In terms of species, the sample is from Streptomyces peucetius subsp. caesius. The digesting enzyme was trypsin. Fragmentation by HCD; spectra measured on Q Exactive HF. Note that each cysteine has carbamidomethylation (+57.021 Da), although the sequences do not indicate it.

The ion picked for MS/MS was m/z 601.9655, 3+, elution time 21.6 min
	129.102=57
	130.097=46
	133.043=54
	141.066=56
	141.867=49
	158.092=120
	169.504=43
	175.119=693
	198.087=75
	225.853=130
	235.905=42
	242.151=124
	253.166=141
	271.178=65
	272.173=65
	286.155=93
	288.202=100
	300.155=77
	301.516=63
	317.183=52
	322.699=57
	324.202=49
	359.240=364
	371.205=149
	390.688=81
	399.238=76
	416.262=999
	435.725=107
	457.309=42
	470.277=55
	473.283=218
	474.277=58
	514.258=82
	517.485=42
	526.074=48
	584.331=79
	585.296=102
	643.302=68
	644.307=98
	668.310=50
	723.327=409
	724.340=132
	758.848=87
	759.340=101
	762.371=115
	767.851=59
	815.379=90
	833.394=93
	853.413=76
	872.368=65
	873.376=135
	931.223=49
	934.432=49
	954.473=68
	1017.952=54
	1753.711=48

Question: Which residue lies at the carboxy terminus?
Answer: Arginine, symbol R.

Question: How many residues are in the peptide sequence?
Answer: It has 15 residues.

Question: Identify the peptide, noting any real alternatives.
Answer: LRAERDETACQDALR
Estimated confidence: 0.99

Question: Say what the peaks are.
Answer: 133.043 [immonium C(cam)], 158.092 [y1-NH3], 175.119 [y1], 253.166 [b2-NH3], 271.178 [y2-NH3], 288.202 [y2], 300.155 [int(DAL)], 324.202 [b3-NH3], 359.240 [y3], 371.205 [b6++], 435.725 [b7++], 470.277 [b4], 585.296 [y5-NH3], 723.327 [b12++], 758.848 [b13++], 759.340 [y13-NH3++], 767.851 [y13++], 833.394 [y7], 853.413 [b7-NH3], 954.473 [b8-NH3]

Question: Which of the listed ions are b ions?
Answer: b4, b6, b7, b12 and b13.

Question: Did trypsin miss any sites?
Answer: 2 skipped, after R2 and R5.

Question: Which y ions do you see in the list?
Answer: y1, y2, y3, y7 and y13.

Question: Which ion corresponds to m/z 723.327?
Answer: Identity of m/z 723.327: b12++ - the first 12 residues (LRAERDETACQD), charge 2+.